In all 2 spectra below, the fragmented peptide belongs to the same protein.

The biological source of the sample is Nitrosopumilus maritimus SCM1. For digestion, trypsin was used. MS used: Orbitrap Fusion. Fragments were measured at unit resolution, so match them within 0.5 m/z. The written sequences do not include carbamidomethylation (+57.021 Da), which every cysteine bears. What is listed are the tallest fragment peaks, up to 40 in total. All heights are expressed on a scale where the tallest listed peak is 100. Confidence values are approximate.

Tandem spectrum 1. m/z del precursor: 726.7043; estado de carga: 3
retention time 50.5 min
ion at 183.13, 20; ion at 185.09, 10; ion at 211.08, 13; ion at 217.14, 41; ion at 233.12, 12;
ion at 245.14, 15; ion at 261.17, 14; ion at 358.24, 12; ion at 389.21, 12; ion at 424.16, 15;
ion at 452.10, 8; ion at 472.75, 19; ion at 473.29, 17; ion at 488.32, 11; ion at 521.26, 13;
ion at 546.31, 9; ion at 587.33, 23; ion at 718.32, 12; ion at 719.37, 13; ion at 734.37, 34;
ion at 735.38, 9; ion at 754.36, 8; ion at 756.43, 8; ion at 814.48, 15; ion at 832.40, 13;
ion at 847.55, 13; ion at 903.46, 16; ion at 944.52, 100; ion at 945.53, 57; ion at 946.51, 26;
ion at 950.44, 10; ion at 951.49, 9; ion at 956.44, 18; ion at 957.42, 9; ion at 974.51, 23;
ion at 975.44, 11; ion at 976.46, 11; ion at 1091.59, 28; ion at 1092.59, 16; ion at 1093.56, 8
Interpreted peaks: y_2 +NK (261.17); y_3 +Y (424.16); y_4 +Y (587.33); y_5 +F (734.37); y_6 +I (847.55); y_7 +P (944.52); y_7++ (472.75); y_8 +F (1091.59); y_8++ (546.31); b_2 +MI (245.14); b_5 +ATA (488.32); b_7 +TE (718.32); b_9 +GG (832.40); b_10 +A (903.46); b_10++ (452.10); b_11 +A (974.51); b_9-H2O (814.48); b_11-H2O (956.44); a_2 (217.14); a_4 (389.21); y_5 M+1 (735.38); y_7 M+1 (945.53); b_11-H2O M+1 (957.42); b_11 M+1 (975.44); y_8 M+1 (1092.59)
Call: MIATATEGGAALFPIFYYNK [0.99]

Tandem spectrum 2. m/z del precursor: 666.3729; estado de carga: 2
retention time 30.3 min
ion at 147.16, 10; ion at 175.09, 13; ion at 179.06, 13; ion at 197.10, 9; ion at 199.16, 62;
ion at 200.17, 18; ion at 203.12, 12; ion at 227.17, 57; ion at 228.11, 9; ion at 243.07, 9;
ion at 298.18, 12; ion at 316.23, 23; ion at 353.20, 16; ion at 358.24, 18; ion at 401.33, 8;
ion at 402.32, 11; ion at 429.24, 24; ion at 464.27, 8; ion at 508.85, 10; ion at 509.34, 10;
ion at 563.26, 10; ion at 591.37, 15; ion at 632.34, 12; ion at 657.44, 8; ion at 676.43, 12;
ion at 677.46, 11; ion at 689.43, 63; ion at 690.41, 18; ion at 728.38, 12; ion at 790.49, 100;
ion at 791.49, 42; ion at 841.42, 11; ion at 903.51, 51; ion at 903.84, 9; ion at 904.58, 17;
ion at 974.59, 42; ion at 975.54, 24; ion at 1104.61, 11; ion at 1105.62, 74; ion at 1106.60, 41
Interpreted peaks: y_1 +R (175.09); y_3 +NI (402.32); y_5 +TE (632.34); y_6 +G (689.43); y_7 +T (790.49); y_8 +L (903.51); y_9 +A (974.59); y_10 +M (1105.62); b_2 +LI (227.17); b_3 +M (358.24); b_4 +A (429.24); a_2 (199.16); a_4 (401.33); precursor-H2O++ (657.44); y_6 M+1 (690.41); y_7 M+1 (791.49); y_9 M+1 (975.54); y_10 M+1 (1106.60)
Call: LIMALTGTENIR [0.99]

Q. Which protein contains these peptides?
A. Aspartate--tRNA(Asp/Asn) ligase (aspS, A9A1D2).

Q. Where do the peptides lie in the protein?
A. MIATATEGGAALFPIFYYNK (172-191), LIMALTGTENIR (411-422).

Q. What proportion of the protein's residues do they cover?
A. They cover 7% of the protein, 32 of its 436 residues.